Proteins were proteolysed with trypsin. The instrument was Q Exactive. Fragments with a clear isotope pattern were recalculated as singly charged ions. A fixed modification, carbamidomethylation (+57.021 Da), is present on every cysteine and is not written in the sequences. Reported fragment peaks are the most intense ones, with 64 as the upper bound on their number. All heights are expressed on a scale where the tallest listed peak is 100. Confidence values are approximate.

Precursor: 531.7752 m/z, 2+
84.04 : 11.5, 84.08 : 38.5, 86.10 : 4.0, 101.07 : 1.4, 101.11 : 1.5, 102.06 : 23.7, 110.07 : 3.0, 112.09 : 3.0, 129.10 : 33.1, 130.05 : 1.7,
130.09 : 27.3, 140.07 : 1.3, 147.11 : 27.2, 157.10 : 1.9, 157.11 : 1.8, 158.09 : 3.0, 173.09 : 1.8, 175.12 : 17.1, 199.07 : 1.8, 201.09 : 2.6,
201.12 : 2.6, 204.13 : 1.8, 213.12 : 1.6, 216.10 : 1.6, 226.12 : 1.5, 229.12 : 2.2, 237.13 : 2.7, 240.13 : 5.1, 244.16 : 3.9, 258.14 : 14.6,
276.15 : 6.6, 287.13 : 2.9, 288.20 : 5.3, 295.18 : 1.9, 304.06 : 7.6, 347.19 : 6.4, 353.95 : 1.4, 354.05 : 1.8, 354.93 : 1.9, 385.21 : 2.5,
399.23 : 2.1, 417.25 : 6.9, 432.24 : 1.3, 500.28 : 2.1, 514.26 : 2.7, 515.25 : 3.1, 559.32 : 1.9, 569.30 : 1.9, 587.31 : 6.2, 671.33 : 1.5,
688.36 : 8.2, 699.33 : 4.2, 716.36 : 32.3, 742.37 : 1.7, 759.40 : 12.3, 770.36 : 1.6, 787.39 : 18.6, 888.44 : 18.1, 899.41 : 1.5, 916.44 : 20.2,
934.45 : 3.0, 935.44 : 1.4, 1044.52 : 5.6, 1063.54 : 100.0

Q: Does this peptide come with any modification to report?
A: The answer is no.

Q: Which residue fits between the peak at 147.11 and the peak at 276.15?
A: The residue matching the gap of 129.04 is glutamate (E), residue mass 129.04.

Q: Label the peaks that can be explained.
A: y1 (147.11); y2 (276.15); y3 (347.19); b3 (399.23); b4 (500.28); b5 (587.31); b6 (716.36); b7 (787.39); b8 (916.44); y1-H2O (129.10); y1-NH3 (130.09); y2-H2O (258.14); b5-H2O (569.30); b6-NH3 (699.33); b7-NH3 (770.36); b8-NH3 (899.41); a5 (559.32); a6 (688.36); a7 (759.40); a8 (888.44); imm(E-H2O) (84.04); imm(K-NH3) (84.08); imm(L/I) (86.10); imm(K) (101.11); imm(E) (102.06); imm(R-NH3) (112.09)

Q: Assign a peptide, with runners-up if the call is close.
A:
1. RLETSEAEK, probability 0.99

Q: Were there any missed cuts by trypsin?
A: 1 (after R1).

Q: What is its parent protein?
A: Ankycorbin (Rai14, Q5U312), residues 443 to 451.

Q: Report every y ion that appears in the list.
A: y1, y2 and y3.

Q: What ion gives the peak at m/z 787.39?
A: m/z 787.39 is identified as b7, representing the first 7 residues (RLETSEA), charge 1+.